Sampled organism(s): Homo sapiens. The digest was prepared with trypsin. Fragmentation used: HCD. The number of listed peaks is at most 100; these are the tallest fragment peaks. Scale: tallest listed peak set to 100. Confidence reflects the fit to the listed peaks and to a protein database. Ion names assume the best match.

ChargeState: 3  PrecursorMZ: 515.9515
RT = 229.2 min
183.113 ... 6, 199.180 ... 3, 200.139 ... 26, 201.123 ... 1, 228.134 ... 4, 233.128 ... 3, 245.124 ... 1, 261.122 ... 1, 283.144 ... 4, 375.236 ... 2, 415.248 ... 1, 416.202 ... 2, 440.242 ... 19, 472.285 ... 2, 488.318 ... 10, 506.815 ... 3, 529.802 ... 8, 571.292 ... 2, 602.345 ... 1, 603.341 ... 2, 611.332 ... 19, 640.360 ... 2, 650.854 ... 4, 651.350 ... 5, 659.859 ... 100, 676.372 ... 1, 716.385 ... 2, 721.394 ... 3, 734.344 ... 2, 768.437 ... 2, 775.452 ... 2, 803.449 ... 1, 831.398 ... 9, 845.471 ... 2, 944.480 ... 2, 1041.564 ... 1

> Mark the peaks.
375.236 -> y3 +LSR | 488.318 -> y4 +I | 603.341 -> y5 +D | 845.471 -> y7 +LE | 529.802 -> y9^2 +GR | 611.332 -> y10^2 +Y | 659.859 -> y11^2 +P | 440.242 -> y11^3 | 228.134 -> b2 +NL | 245.124 -> y2-17 | 1041.564 -> y9-17 | 650.854 -> y11-18^2 | 651.350 -> y11-17^2 | 200.139 -> a2 | 183.113 -> int(LS-18) | 201.123 -> int(LS) | 233.128 -> int(PY-28) | 261.122 -> int(PY)

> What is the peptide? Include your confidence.
NLPYGRLEDILSR (prob. 99%)